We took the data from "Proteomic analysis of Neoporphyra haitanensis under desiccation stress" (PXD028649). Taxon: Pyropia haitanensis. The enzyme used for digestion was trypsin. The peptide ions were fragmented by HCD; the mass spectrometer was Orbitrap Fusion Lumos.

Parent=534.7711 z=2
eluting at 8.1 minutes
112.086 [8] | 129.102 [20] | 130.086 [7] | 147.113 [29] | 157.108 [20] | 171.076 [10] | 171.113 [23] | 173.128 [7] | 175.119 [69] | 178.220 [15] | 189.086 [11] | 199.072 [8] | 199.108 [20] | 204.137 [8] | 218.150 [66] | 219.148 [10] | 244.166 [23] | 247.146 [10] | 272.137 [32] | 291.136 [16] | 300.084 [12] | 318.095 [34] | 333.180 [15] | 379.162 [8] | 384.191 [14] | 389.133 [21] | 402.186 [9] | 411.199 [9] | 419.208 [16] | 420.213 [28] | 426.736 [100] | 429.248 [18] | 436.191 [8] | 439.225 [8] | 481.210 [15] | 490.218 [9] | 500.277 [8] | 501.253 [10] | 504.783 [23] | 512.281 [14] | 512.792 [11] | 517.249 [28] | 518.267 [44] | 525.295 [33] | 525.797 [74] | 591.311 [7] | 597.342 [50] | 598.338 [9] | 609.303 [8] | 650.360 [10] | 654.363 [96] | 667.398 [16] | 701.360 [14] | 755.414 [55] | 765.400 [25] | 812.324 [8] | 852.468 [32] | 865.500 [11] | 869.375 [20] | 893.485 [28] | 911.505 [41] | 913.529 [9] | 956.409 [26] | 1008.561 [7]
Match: ESPTGPAGGAPK
Estimated probability: 99%
Modified residues: none; Protein match: Uncharacterized protein (I4F81_006292, A0ACC3C0W0); Residues: 128-139
Annotation:
129.102 → y1-H2O
130.086 → y1-NH3
147.113 → y1
189.086 → a2
199.072 → b2-H2O
244.166 → y2
426.736 → y10(2+)
429.248 → y5
500.277 → y6
597.342 → y7
654.363 → y8
755.414 → y9
852.468 → y10